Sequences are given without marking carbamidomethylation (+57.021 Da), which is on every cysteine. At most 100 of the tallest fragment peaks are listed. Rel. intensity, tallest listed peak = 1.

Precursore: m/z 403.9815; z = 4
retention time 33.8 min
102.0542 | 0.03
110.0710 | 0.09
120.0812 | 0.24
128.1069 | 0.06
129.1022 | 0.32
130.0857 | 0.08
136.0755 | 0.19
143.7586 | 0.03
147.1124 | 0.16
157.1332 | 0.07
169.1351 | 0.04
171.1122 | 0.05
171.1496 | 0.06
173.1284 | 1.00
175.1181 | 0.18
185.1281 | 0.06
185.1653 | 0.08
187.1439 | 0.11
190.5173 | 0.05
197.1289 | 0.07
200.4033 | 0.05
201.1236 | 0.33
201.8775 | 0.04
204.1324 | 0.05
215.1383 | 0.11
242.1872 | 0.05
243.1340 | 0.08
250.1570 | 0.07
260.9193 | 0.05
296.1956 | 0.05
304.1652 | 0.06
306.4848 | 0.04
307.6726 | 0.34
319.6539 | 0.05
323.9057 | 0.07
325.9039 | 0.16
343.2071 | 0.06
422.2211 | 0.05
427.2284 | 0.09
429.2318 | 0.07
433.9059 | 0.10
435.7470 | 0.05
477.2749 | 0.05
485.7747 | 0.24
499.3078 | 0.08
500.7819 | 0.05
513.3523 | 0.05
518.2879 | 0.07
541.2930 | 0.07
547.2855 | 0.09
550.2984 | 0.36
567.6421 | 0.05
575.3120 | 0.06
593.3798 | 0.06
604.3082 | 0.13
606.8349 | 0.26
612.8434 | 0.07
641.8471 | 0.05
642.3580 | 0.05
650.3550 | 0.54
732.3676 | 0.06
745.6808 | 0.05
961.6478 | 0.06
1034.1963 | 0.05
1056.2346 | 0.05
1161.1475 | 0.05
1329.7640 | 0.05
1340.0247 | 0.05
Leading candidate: SLLSLELKDDRPAR
Est. probability: 99%
Other possibilities: none
Bonds covered: 10 of 13
Neutral mass: 1611.897 Da
Order not fixed by the main ion series: S1-L2, K8-D9, P12-A13
Peaks accounted for:
102.0542 imm. E
173.1284 a2
175.1181 y1
201.1236 b2
215.1383 int(LE-CO)
242.1872 int(LK)
243.1340 int(LE)
250.1570 y4++
296.1956 b3-H2O
307.6726 y5++
343.2071 y3
429.2318 y7++
433.9059 y11+++
485.7747 y8++
499.3078 y4
541.2930 y9-H2O++
550.2984 y9++
606.8349 y10++
641.8471 y11-NH3++
650.3550 y11++

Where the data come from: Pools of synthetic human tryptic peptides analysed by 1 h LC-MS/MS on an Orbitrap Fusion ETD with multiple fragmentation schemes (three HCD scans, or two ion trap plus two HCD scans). Recorded for this sample: run type: standard. The peptide ions were fragmented by HCD. Material: synthetic peptides.